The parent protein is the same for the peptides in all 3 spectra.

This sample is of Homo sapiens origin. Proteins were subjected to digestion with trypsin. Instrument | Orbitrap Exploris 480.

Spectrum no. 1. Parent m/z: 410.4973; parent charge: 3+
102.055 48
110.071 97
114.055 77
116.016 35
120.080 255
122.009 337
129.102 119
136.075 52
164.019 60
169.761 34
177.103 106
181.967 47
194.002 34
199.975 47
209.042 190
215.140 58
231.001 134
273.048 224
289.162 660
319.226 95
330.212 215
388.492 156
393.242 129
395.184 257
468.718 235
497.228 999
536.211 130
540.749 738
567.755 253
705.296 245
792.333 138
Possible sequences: {"C[+45.9877]SGFNDRDNR": "confident, 99%"}
Peak identities:
289.162: y2
395.184: y6^2+
468.718: y7^2+
497.228: y8^2+
540.749: y9^2+
122.009: a1
209.042: a2
120.080: imm F

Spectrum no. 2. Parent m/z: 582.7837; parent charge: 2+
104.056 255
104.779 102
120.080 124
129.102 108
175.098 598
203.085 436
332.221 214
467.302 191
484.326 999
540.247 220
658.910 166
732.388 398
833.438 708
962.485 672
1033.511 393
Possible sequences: {"MAETC[+45.9877]VPVLR": "confident, 99%"}
Peak identities:
484.326: y4
732.388: y6
833.438: y7
962.485: y8
1033.511: y9
203.085: b2
467.302: y4-NH3
104.056: imm M

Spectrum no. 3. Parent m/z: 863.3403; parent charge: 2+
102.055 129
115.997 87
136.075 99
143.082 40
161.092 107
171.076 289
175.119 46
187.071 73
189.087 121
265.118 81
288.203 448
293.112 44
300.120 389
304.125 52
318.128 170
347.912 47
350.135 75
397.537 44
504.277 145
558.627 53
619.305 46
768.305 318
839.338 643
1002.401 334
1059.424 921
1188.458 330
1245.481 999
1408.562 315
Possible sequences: {"STEYGEGYAC[+45.9877]DTDLR": "confident, 99%"}
Peak identities:
175.119: y1
288.203: y2
504.277: y4
619.305: y5
768.305: y6
839.338: y7
1002.401: y8
1059.424: y9
1188.458: y10
1245.481: y11
1408.562: y12
189.087: b2
318.128: b3
171.076: b2-H2O
300.120: b3-H2O
161.092: a2
187.071: int. GE
265.118: int. EY-CO
293.112: int. EY
350.135: int. EYG
102.055: imm E
136.075: imm Y

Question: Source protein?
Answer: Uromodulin (UMOD, P07911).

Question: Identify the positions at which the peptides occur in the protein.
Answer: STEYGEGYACDTDLR (186-200), MAETCVPVLR (213-222), CSGFNDRDNR (366-375).

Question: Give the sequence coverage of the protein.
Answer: Out of 640 residues, 35; that is 5%.